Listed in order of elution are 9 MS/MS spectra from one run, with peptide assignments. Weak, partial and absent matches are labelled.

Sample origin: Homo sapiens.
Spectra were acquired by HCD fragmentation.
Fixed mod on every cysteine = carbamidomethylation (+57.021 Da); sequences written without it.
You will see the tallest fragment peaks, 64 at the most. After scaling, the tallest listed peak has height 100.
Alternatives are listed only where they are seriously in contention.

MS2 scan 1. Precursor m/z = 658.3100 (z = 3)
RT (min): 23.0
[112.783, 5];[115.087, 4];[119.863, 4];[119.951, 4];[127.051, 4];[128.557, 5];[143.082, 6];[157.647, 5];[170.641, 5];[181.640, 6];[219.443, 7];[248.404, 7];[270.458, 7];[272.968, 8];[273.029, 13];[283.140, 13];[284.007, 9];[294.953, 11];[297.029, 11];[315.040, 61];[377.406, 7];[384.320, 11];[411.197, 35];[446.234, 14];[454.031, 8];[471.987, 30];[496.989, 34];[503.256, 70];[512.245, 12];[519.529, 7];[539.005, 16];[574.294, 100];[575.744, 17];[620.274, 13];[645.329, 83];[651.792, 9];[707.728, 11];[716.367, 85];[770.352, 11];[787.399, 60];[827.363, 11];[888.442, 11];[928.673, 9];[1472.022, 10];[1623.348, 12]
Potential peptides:
1. GPQQTSGGGGGNSTAAAAGGNQK (almost certain)
Identified fragments: 574.294 -> y6; 716.367 -> y8; 645.329 -> y7; 503.256 -> y5; 787.399 -> y9; 411.197 -> b4; 446.234 -> y4; 283.140 -> b3; 512.245 -> b5; 827.363 -> b10; 143.082 -> internal AA; 115.087 -> internal AA-CO

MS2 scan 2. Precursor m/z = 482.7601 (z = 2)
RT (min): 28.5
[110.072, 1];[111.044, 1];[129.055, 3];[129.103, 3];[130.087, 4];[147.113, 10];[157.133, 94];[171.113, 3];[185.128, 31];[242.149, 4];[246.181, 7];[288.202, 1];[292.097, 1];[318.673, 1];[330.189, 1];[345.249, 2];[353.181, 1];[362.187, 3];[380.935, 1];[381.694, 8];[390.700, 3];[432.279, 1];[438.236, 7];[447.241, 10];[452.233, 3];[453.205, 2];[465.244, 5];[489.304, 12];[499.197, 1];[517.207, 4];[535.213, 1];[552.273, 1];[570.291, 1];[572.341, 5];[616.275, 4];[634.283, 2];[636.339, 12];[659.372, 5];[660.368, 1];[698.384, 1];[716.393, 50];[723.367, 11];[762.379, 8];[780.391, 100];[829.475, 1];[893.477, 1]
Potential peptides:
1. ALGSM[Oxidation]GSVVK (almost certain)
Identified fragments: 780.391 -> y8; 157.133 -> a2; 716.393 -> y8-CH4SO; 185.128 -> b2; 636.339 -> y6; 489.304 -> y5; 723.367 -> y7; 447.241 -> y9++; 147.113 -> y1; 762.379 -> y8-H2O; 381.694 -> y8-H2O++; 438.236 -> y9-H2O++; 246.181 -> y2; 659.372 -> y7-CH4SO; 572.341 -> y6-CH4SO; 242.149 -> b3; 130.087 -> y1-NH3; 129.103 -> y1-H2O; 390.700 -> y8++; 362.187 -> y7++; 171.113 -> internal LG; 345.249 -> y3; 292.097 -> internal GSM[Oxidation]; 318.673 -> y6++; 330.189 -> y7-CH4SO++; 829.475 -> y9-CH4SO; 893.477 -> y9; 353.181 -> y7-H2O++; 432.279 -> y4

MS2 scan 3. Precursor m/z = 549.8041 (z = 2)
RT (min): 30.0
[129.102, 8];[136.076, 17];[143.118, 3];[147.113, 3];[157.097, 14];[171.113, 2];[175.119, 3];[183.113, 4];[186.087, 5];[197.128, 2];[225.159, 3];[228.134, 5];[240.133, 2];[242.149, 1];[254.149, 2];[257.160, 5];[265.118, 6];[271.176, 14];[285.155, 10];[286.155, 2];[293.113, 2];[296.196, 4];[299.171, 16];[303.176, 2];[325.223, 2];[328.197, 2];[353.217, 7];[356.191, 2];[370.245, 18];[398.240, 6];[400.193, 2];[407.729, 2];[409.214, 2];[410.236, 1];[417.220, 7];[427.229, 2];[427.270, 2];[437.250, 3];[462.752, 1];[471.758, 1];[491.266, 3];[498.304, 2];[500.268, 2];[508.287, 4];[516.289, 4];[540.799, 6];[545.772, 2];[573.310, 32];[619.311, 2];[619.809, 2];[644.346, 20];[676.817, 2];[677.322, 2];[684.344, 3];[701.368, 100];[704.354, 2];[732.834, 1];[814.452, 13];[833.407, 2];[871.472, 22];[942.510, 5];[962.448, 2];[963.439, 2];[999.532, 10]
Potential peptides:
1. VGAGLGAGVNQR (almost certain)
Identified fragments: 701.368 -> y7; 573.310 -> y5; 871.472 -> y9; 644.346 -> y6; 370.245 -> a5; 299.171 -> internal GAGL; 157.097 -> b2; 814.452 -> y8; 285.155 -> b4; 999.532 -> y11; 129.102 -> a2; 417.220 -> y3; 540.799 -> parent-H2O++; 398.240 -> b5; 228.134 -> b3; 257.160 -> a4; 186.087 -> internal GAG; 942.510 -> y10; 516.289 -> y4; 508.287 -> b7-H2O; 175.119 -> y1; 684.344 -> y7-NH3; 437.250 -> b6-H2O; 143.118 -> internal GL-CO; 171.113 -> internal GL; 400.193 -> y3-NH3; 303.176 -> y2; 407.729 -> y8++; 500.268 -> y11++; 242.149 -> internal AGL; 471.758 -> y10++

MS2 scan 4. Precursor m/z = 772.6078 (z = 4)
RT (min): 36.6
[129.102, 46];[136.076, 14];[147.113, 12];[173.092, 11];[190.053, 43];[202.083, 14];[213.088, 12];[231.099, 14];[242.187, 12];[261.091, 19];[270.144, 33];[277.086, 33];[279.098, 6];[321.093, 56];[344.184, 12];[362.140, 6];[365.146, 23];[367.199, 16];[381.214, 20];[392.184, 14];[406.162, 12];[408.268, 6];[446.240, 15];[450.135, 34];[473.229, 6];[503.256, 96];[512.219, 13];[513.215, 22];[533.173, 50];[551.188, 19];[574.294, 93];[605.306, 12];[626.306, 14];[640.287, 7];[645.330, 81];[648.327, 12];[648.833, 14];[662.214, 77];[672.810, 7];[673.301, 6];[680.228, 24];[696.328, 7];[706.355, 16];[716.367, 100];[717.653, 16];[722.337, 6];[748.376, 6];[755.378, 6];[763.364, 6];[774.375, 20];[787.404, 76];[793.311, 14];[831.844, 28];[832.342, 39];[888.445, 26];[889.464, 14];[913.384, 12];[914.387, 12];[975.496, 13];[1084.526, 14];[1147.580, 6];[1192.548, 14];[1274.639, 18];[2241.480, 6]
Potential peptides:
1. [Acetyl]-M[Oxidation]METELKPPGPQQTSGGGGGNSTAAAAGGNQK (highly likely)
2. [Acetyl]-MM[Oxidation]ETELKPPGPQQTSGGGGGNSTAAAAGGNQK (less likely)
Localization is not certain.
Identified fragments under the best match: 716.367 -> y8; 503.256 -> y5; 574.294 -> y6; 645.330 -> y7; 662.214 -> b5-H2O; 787.404 -> y9; 321.093 -> b2; 533.173 -> b4-H2O; 129.102 -> y1-H2O; 190.053 -> b1; 450.135 -> b3; 888.445 -> y10; 680.228 -> b5; 551.188 -> b4; 261.091 -> internal ME; 446.240 -> y4; 793.311 -> b6; 202.083 -> internal NS; 231.099 -> internal ET; 975.496 -> y11; 242.187 -> internal LK; 213.088 -> internal ET-H2O; 147.113 -> y1; 605.306 -> internal PPGPQQ; 344.184 -> internal TEL; 173.092 -> internal TA; 763.364 -> b13++; 362.140 -> internal MET; 722.337 -> y18-H2O++

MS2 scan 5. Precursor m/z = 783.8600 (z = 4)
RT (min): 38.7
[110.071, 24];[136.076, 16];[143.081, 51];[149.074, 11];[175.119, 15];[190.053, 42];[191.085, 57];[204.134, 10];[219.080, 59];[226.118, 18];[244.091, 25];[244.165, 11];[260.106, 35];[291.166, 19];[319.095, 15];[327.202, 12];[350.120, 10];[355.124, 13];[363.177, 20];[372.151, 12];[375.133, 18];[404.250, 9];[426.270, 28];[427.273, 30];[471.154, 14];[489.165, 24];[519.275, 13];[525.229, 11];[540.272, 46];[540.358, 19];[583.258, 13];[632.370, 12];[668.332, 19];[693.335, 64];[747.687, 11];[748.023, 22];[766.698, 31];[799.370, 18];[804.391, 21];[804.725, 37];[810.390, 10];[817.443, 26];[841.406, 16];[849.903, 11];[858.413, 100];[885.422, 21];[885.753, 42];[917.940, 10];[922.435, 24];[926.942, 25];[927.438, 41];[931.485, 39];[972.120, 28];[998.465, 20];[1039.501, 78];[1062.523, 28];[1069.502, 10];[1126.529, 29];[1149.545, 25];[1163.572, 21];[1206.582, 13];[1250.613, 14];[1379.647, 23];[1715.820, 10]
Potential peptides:
1. SMMQDQLGYPQHPGLNAHGAAQMQPMHR with an M+1 precursor (highly likely)
Identified fragments: 858.413 -> y16++; 1039.501 -> y19++; 693.335 -> y19+++; 219.080 -> b2; 191.085 -> a2; 143.081 -> internal AA; 540.272 -> y4; 885.753 -> y24+++ iso1; 927.438 -> y17++ iso1; 804.725 -> y22+++ iso1; 260.106 -> internal MQ; 766.698 -> y21+++; 1126.529 -> y10; 926.942 -> y17++; 244.091 -> internal QD; 1149.545 -> y21++; 110.071 -> immonium H; 748.023 -> y20+++ iso1; 885.422 -> y24+++; 804.391 -> y22+++; 363.177 -> internal PQH; 998.465 -> y8; 668.332 -> y5; 799.370 -> y6; 226.118 -> internal PQ; 375.133 -> internal MQD; 136.076 -> immonium Y; 175.119 -> y1; 372.151 -> internal QDQ; 849.903 -> y16-NH3++; 747.687 -> y20+++; 350.120 -> b3; 1069.502 -> y9; 1715.820 -> y16

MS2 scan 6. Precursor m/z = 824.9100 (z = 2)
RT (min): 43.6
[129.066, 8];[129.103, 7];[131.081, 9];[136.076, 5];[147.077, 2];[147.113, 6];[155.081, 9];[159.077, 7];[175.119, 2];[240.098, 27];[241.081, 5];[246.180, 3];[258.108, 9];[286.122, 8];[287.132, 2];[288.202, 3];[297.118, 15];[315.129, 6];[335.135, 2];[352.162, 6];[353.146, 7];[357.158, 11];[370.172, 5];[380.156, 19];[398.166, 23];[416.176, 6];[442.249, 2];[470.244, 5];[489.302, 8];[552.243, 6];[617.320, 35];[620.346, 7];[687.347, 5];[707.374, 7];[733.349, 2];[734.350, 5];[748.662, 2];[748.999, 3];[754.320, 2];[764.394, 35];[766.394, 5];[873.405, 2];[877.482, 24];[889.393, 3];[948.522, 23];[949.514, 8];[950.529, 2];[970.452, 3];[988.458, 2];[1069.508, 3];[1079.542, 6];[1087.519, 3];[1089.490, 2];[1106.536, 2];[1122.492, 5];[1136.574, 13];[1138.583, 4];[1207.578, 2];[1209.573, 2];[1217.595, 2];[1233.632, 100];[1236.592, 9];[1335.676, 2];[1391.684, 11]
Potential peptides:
1. Q[Deamidated]QGTPGMALGSMGSVVK (more likely than not)
2. QQ[Deamidated]GTPGMALGSMGSVVK (less likely)
Localization is not certain.
Identified fragments under the best match: 1233.632 -> y13; 617.320 -> y13++; 764.394 -> y8; 240.098 -> b2-H2O; 877.482 -> y9; 398.166 -> b4-H2O; 948.522 -> y10; 297.118 -> b3-H2O; 1136.574 -> y12; 357.158 -> internal PGMA; 1391.684 -> y15; 131.081 -> internal GT-CO; 155.081 -> internal PG; 258.108 -> b2; 286.122 -> internal PGM; 489.302 -> y5; 707.374 -> y7; 129.103 -> y1-H2O; 159.077 -> internal GT; 620.346 -> y6; 416.176 -> b4; 147.113 -> y1; 315.129 -> b3; 552.243 -> b6-H2O; 241.081 -> b2-NH3; 687.347 -> y15-H2O++; 470.244 -> internal PGMAL; 246.180 -> y2; 754.320 -> b8-H2O; 287.132 -> a3

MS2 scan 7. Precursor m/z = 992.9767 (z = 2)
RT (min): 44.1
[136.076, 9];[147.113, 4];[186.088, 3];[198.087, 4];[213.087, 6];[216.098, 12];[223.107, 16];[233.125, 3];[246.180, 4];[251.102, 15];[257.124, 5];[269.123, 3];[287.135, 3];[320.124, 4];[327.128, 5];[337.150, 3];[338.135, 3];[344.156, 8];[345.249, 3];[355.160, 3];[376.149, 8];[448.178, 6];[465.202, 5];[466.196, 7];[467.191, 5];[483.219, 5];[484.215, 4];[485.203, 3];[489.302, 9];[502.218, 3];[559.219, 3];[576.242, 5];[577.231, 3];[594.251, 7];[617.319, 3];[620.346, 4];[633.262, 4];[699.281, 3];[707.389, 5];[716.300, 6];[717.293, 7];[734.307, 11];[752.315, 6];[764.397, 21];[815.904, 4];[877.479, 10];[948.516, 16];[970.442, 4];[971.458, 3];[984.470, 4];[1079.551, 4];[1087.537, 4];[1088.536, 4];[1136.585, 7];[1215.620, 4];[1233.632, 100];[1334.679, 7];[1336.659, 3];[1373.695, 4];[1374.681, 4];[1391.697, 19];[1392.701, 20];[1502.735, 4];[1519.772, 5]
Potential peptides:
1. SYSQQGTPGMALGSMGSVVK (almost certain)
Identified fragments: 1233.632 -> y13; 764.397 -> y8; 1392.701 -> y15 iso1; 1391.697 -> y15; 223.107 -> a2; 948.516 -> y10; 251.102 -> b2; 216.098 -> internal SQ; 734.307 -> b7-H2O; 877.479 -> y9; 489.302 -> y5; 136.076 -> immonium Y; 344.156 -> internal SQQ; 466.196 -> b4; 594.251 -> b5; 1334.679 -> y14; 1136.585 -> y12; 448.178 -> b4-H2O; 752.315 -> b7; 257.124 -> internal QQ; 1519.772 -> y16; 576.242 -> b5-H2O; 1079.551 -> y11; 620.346 -> y6; 1502.735 -> y16-NH3; 246.180 -> y2; 1215.620 -> y13-H2O; 815.904 -> y17-NH3++; 198.087 -> internal SQ-H2O; 1373.695 -> y15-H2O; 147.113 -> y1; 320.124 -> b3-H2O; 1374.681 -> y15-NH3; 633.262 -> b6-H2O; 984.470 -> parent-NH3++; 269.123 -> internal QGT-H2O; 338.135 -> b3; 287.135 -> internal QGT; 577.231 -> b5-NH3; 617.319 -> y13++; 345.249 -> y3; 186.088 -> internal QG

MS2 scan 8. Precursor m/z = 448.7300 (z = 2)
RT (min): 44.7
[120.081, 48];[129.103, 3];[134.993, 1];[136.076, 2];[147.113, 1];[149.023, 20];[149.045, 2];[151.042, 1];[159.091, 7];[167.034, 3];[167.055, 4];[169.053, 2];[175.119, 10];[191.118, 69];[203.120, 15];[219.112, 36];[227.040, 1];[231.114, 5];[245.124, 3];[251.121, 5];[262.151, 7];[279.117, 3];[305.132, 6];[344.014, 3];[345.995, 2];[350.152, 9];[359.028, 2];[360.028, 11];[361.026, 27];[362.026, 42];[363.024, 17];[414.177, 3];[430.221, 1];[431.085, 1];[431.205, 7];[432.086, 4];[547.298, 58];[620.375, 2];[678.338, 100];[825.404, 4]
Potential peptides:
1. AFMVWSR (highly likely)
Identified fragments: 678.338 -> y5; 191.118 -> a2; 547.298 -> y4; 120.081 -> immonium F; 219.112 -> b2; 203.120 -> internal MV-CO; 175.119 -> y1; 350.152 -> b3; 159.091 -> immonium W; 262.151 -> y2; 251.121 -> internal FM-CO; 231.114 -> internal MV; 825.404 -> y6; 279.117 -> internal FM; 245.124 -> y2-NH3; 430.221 -> y3-H2O

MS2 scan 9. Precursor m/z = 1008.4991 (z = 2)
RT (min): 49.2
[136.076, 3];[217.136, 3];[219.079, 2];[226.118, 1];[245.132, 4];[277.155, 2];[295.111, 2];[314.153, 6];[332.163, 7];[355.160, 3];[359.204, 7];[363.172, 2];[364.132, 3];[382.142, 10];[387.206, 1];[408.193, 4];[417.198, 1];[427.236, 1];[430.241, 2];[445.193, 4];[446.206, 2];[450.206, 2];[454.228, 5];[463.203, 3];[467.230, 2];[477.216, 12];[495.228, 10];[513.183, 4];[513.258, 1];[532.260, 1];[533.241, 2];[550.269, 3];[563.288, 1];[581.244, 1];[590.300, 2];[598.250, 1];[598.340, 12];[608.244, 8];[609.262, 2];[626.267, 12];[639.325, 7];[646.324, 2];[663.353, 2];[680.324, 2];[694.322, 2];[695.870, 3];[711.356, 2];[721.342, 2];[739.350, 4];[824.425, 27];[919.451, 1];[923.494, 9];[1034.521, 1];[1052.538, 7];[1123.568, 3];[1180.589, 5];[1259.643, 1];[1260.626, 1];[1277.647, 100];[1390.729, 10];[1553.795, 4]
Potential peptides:
1. MISMYLPGAEVPEPAAPSR (almost certain)
Identified fragments: 1277.647 -> y13; 824.425 -> y8; 626.267 -> b5; 495.228 -> internal ISMY; 382.142 -> internal SMY; 1390.729 -> y14; 923.494 -> y9; 332.163 -> b3; 639.325 -> y13++; 1052.538 -> y10; 359.204 -> y3; 314.153 -> b3-H2O; 1180.589 -> y12; 454.228 -> internal PGAEV; 445.193 -> b4-H2O; 1553.795 -> y15; 245.132 -> b2; 408.193 -> internal MYL; 739.350 -> b6; 355.160 -> internal PGAE; 217.136 -> a2; 364.132 -> internal SMY-H2O; 463.203 -> b4; 1123.568 -> y11; 695.870 -> y14++; 136.076 -> immonium Y; 721.342 -> b6-H2O; 295.111 -> internal MY; 219.079 -> internal SM; 277.155 -> internal YL; 430.241 -> y4; 711.356 -> a6; 1260.626 -> y13-NH3; 226.118 -> internal PGA; 1259.643 -> y13-H2O; 1034.521 -> y10-H2O